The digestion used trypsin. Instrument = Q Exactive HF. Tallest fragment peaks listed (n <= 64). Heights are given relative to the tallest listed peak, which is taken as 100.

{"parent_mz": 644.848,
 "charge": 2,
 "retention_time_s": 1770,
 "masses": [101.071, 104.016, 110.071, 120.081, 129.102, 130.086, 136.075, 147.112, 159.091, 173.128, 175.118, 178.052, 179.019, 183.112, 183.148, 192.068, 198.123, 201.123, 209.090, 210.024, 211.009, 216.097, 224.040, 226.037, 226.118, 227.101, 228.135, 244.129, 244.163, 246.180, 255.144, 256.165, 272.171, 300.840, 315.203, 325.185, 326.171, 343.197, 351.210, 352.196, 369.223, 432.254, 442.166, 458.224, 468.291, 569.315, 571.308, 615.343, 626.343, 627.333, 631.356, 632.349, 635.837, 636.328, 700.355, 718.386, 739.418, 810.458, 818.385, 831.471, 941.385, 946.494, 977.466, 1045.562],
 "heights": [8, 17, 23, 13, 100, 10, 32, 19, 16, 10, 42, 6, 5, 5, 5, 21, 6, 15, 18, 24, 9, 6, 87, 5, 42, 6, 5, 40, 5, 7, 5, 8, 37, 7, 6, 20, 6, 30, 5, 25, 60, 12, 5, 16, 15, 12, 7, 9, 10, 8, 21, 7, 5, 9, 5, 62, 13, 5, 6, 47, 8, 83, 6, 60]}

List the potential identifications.
DKVDLSYVPPR
Assignment confidence: 0.99
Alternative assignments: none

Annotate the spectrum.
946.494 = y8, 718.386 = y6, 369.223 = y3, 1045.562 = y9, 831.471 = y7, 226.118 = b2-H2O, 175.118 = y1, 244.129 = b2, 272.171 = y2, 136.075 = imm Y, 343.197 = b3, 352.196 = y3-NH3, 631.356 = y5, 325.185 = b3-H2O, 458.224 = b4, 201.123 = internal LS, 468.291 = y4, 173.128 = internal LS-CO, 636.328 = prec-NH3^2+, 571.308 = b5, 315.203 = a3, 227.101 = b2-NH3, 326.171 = b3-NH3, 183.112 = internal LS-H2O, 635.837 = prec-H2O^2+, 351.210 = y3-H2O, 255.144 = y2-NH3